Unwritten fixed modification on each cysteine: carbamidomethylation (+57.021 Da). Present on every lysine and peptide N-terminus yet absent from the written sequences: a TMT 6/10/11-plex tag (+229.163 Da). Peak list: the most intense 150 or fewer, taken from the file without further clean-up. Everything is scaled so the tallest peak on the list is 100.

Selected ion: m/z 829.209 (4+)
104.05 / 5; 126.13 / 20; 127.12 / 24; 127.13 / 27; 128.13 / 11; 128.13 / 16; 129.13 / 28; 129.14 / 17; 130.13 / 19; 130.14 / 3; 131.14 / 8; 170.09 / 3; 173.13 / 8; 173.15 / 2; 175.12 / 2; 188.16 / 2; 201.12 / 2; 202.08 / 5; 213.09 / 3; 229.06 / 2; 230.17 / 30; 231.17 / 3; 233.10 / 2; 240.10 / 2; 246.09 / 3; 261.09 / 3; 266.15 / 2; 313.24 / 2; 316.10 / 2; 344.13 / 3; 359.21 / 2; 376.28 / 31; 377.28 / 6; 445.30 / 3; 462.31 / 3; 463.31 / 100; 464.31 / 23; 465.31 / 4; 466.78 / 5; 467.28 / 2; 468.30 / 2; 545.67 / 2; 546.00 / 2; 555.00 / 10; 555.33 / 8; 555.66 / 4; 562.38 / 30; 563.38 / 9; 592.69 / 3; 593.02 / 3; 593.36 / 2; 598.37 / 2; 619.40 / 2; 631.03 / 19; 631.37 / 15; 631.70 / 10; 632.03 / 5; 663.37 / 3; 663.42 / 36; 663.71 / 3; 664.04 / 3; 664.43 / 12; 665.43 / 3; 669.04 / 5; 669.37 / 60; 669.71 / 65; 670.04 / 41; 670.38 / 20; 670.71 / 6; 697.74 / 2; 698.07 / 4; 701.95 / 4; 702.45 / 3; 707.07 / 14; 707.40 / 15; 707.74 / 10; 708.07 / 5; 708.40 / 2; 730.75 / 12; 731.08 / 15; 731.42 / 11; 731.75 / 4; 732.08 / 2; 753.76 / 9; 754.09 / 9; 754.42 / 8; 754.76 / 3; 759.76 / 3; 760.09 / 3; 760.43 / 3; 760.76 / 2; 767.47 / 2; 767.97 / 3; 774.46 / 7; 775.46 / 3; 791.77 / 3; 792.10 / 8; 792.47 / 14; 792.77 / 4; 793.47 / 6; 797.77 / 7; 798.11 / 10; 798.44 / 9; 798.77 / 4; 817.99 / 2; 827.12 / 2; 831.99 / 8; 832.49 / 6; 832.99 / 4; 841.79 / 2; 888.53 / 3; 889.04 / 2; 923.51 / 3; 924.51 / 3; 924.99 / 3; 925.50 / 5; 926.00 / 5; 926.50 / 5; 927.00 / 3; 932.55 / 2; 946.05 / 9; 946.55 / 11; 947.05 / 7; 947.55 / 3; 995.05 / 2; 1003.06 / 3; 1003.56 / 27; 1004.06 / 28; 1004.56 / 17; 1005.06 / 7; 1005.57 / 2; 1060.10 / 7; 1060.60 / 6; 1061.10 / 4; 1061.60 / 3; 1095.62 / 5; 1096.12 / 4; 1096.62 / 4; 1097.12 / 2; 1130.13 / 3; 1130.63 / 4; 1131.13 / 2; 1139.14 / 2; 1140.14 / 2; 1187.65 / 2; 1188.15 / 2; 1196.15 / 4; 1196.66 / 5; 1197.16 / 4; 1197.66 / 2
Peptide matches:
1. EKSELKMEIDDLASNMETVSK (99%)
Mods: only the fixed ones
Calculated monoisotopic mass: 3312.7968 Da
Explained intensity: 89%
Organism: Mus musculus
Observed mass: 3312.807 Da
Identified fragments:
- y1, 376.28
- y2, 463.31
- y3, 562.38
- y4, 663.42
- y5, 792.47
- y6, 923.51
- b1, 359.21
- b4, 932.55
- b4^2, 466.78
- b6^2, 701.95
- b6^3, 468.30
- b7^2, 767.47
- b8^2, 831.99
- b8^3, 555.00
- b9^2, 888.53
- b9^3, 592.69
- b10^2, 946.05
- b10^3, 631.03
- b11^2, 1003.56
- b11^3, 669.37
- b12^2, 1060.10
- b12^3, 707.07
- b13^2, 1095.62
- b13^3, 730.75
- b14^2, 1139.14
- b14^3, 759.76
- b15^2, 1196.15
- b15^3, 797.77
- y2-18, 445.30
- y5-18, 774.46
- b11-17^2, 995.05
- b14-18^2, 1130.13
- b15-17^2, 1187.65
- internal-TV-28, 173.13
- internal-TV, 201.12
- internal-SN, 202.08
- internal-ME-28, 233.10
- internal-NM, 246.09
- internal-ME, 261.09
- M immonium, 104.05
- cleaved tag, 230.17
- reporter, 126.13
- reporter, 127.12
- reporter, 127.13
- reporter, 128.13
- reporter, 128.13
- reporter, 129.13
- reporter, 129.14
- reporter, 130.13
- reporter, 130.14
- reporter, 131.14
- cleaved tag iso1, 231.17
- y1 iso1, 377.28
- y2 iso1, 464.31
- y2 iso2, 465.31
- b4^2 iso1, 467.28
- b8^3 iso1, 555.33
- b8^3 iso2, 555.66
- y3 iso1, 563.38
- b9^3 iso1, 593.02
- b9^3 iso2, 593.36
- b10^3 iso1, 631.37
- b10^3 iso2, 631.70
- b10^3 iso3, 632.03
- y4 iso1, 664.43
- y4 iso2, 665.43
- b11^3 iso1, 669.71
- b11^3 iso2, 670.04
- b11^3 iso3, 670.38
- b6^2 iso1, 702.45
- b12^3 iso1, 707.40
- b12^3 iso2, 707.74
- b12^3 iso3, 708.07
- b13^3 iso1, 731.08
- b13^3 iso2, 731.42
- b13^3 iso3, 731.75
- b14^3 iso1, 760.09
- b14^3 iso2, 760.43
- b14^3 iso3, 760.76
- b7^2 iso1, 767.97
- y5-18 iso1, 775.46
- y5 iso1, 793.47
- b15^3 iso1, 798.11
- b15^3 iso2, 798.44
- b15^3 iso3, 798.77
- b8^2 iso1, 832.49
- b8^2 iso2, 832.99
- b9^2 iso1, 889.04
- y6 iso1, 924.51
- b10^2 iso1, 946.55
- b10^2 iso2, 947.05
- b10^2 iso3, 947.55
- b11^2 iso1, 1004.06
- b11^2 iso2, 1004.56
- b11^2 iso3, 1005.06
- b12^2 iso1, 1060.60
- b12^2 iso2, 1061.10
- b12^2 iso3, 1061.60
- b13^2 iso1, 1096.12
- b13^2 iso2, 1096.62
- b13^2 iso3, 1097.12
- b14-18^2 iso1, 1130.63
- b14-18^2 iso2, 1131.13
- b15-17^2 iso1, 1188.15
- b15^2 iso1, 1196.66
- b15^2 iso2, 1197.16
- b15^2 iso3, 1197.66

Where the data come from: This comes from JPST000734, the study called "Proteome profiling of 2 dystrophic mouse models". Sample species: Mus musculus. Sample details: strain: C57BL/6 background; material: tibialis anterior muscle; health: mixed: healthy and Duchenne muscular dystrophy models; time: 16 weeks of age; multiplexed genotypes: wild type, mdx, mdx52 (3 mice each); fraction: IEF fraction 41. Cleaved with trypsin. Fragmentation: HCD; instrument: Q Exactive.